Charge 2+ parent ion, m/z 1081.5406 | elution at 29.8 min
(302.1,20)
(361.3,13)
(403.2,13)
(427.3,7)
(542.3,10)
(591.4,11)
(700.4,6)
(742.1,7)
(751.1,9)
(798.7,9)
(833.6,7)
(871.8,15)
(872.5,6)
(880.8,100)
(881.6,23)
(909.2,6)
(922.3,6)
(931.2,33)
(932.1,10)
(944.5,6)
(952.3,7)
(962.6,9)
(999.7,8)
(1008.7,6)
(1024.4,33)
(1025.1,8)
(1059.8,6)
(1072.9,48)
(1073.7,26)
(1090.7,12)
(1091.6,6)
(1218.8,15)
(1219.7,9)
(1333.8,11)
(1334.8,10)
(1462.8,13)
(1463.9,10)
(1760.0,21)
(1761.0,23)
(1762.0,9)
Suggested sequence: DGETPSLEDKKEEITETLK - near certain, 99%
Theoretical neutral mass: 2161.0638 Da
Error: +1.3 ppm
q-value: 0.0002
Observed mass: 2161.067 Da
Assignments: 302.1 (b3+) | 361.3 (y3+) | 403.2 (b4+) | 591.4 (y5+) | 700.4 (b7+) | 833.6 (y7+) | 871.8 (y15-H2O++) | 880.8 (y15++) | 922.3 (y16-H2O++) | 931.2 (y16++) | 962.6 (y8+) | 999.7 (b18-H2O++) | 1008.7 (b18++) | 1024.4 (y18++) | 1072.9 (precursor-H2O++) | 1090.7 (y9+) | 1091.6 (y9+ isotope) | 1218.8 (y10+) | 1219.7 (y10+ isotope) | 1333.8 (y11+) | 1334.8 (y11+ isotope) | 1462.8 (y12+) | 1463.9 (y12+ isotope) | 1760.0 (y15+) | 1761.0 (y15+ isotope)

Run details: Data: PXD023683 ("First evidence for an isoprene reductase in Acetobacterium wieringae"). Sample details: organism: enrichment culture (Acetobacterium wieringae and Comamonas sp.); material: cells; medium: H2/bicarbonate minimal medium; treatment: no isoprene; time: 10 days. Cleavage enzyme: trypsin. Mass spectrometer Orbitrap Fusion Lumos, fragmentation HCD. Fragment masses are of low resolution, good to about 0.5 m/z.